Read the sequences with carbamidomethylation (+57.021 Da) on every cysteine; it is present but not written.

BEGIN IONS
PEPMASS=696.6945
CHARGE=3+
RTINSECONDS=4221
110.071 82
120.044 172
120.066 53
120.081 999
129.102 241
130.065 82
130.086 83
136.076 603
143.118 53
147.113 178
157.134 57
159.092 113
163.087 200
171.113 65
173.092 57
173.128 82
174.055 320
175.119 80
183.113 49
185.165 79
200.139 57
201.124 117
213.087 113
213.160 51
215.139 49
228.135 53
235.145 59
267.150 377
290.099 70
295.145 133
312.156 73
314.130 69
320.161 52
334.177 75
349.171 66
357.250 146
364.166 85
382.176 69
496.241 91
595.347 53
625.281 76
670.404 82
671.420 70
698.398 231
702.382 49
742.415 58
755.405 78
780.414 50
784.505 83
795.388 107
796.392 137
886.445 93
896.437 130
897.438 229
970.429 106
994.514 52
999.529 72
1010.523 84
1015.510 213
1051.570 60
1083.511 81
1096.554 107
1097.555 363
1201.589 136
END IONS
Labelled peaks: imm Y 136.076 | y1-H2O 129.102 | y1 147.113 | y7 886.445 | y1-NH3 130.086 | imm H 110.071 | y6 755.405 | b3 334.177 | y8 999.529 | b2 171.113 | a2 143.118
Top candidate: IGYVLADEDIIMHLEQTK (confidence 0.90)
Modified residues: none
Calculated monoisotopic mass: 2087.0609 Da
Mass error: +0.4 ppm
Bonds covered: 6 of 17
Precursor neutral mass: 2087.062 Da
Residues the ladder does not order: I1-G2, V4-I10, H13-T17
Probably co-isolated: FFSLTGIEFSDK, charge 2, m/z 695.85; its peaks: b2 295.145 | y3 349.171 | b3 382.176 | y4 496.241 | y5 625.281 | y7 795.388 | y8 896.437 | y10 1096.554

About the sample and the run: Enzyme: trypsin. MS/MS on Orbitrap Exploris 480, fragmentation by HCD.